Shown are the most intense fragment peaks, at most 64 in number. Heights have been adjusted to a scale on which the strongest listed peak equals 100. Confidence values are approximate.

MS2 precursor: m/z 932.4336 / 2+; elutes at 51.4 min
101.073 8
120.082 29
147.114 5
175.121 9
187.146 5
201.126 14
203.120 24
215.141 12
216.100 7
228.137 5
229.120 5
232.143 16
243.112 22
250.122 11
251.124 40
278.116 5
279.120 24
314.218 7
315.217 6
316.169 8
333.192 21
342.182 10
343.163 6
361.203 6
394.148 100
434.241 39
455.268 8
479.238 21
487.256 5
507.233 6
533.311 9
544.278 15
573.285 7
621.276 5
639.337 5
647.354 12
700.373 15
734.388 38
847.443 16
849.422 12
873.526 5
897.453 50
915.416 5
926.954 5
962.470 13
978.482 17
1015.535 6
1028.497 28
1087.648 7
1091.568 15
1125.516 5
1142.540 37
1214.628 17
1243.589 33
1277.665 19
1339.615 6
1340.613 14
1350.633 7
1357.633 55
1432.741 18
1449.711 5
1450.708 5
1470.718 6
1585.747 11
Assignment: FMDINTNMYSNVTTGR
Confidence in the match: firm
Also possible: nothing close
Chemical formula: C78H122N22O27S2; Calculated monoisotopic mass: 1862.8291 Da; Mass error: +12.6 ppm; Share of listed intensity explained: 65%; Bonds covered: 14 of 15; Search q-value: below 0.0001; Residues whose order the peaks leave open: F1-M2
Fragment matches:
immonium F 120.082
y1 175.121
int VT 201.126
int NT 216.100
int IN 228.137
int DI 229.120
y2 232.143
a2 251.124
b2 279.120
y3-NH3 316.169
y3 333.192
int DIN 343.163
b3 394.148
y4 434.241
a4 479.238
b4 507.233
y5 533.311
b5 621.276
y6 647.354
y7 734.388
y8 897.453
y9 1028.497
y10-NH3 1125.516
y10 1142.540
y11 1243.589
y12-H2O 1339.615
y12-NH3 1340.613
y12 1357.633
y13 1470.718
y14 1585.747

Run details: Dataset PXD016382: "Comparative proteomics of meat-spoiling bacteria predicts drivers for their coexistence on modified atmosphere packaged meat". Experimental condition: material: bacterial cells; medium: meat simulation medium; time: exponential growth phase. The protease here was trypsin. The peptide ions were fragmented by HCD; the mass spectrometer was Q Exactive HF-X.